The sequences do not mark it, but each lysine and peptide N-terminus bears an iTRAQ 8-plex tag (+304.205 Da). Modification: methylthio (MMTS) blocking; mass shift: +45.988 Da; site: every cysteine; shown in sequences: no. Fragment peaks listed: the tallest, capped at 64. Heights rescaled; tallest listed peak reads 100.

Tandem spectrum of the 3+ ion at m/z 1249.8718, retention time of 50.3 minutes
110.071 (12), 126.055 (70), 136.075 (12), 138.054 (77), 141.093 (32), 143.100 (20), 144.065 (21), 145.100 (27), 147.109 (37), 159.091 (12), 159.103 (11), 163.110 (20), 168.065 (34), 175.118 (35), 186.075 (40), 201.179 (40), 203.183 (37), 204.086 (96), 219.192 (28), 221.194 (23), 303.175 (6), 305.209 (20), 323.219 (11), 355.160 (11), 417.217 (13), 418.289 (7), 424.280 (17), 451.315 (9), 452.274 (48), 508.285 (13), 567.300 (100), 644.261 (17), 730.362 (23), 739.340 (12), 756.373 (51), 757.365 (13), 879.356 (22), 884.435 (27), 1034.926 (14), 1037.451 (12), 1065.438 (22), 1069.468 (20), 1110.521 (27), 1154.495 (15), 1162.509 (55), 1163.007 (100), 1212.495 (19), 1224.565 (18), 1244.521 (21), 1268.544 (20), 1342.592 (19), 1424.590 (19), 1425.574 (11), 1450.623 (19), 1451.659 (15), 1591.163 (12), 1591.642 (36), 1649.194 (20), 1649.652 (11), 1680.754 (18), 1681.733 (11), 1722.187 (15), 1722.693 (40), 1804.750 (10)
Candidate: FDYCWFPDGEGREDETPENPEQPNQNQR
P(correct): 0.99
Modified residues: only the fixed ones | Monoisotopic mass: 3746.5945 Da | Cleavages seen: 16 of 27 | Source protein: Tenascin-X (TNXB, A0A0V1JM48) | Location: 299-326 | Measured neutral mass: 3746.594 Da
Peak identities: [(567.300, "b2"), (1163.007, "y20^2+ isotope"), (1162.509, "y20^2+"), (756.373, "y6"), (452.274, "b1"), (175.118, "y1"), (1110.521, "y9"), (884.435, "y7"), (730.362, "b3"), (1065.438, "b5"), (879.356, "b4"), (1069.468, "y18^2+"), (1268.544, "y22^2+"), (305.209, "tag ion"), (1424.590, "b8"), (1212.495, "b6"), (1224.565, "y10"), (1680.754, "y14"), (424.280, "a1"), (417.217, "y3"), (1591.163, "y26^2+"), (159.091, "imm. W"), (136.075, "imm. Y"), (739.340, "y6-NH3"), (1037.451, "a5"), (355.160, "internal-PEQ"), (1649.652, "b11-H2O"), (303.175, "y2")]

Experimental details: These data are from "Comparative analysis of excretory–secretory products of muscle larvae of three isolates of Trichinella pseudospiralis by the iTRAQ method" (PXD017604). In terms of species, the sample is from Trichinella pseudospiralis. The protease used was trypsin. Instrument used: Q Exactive.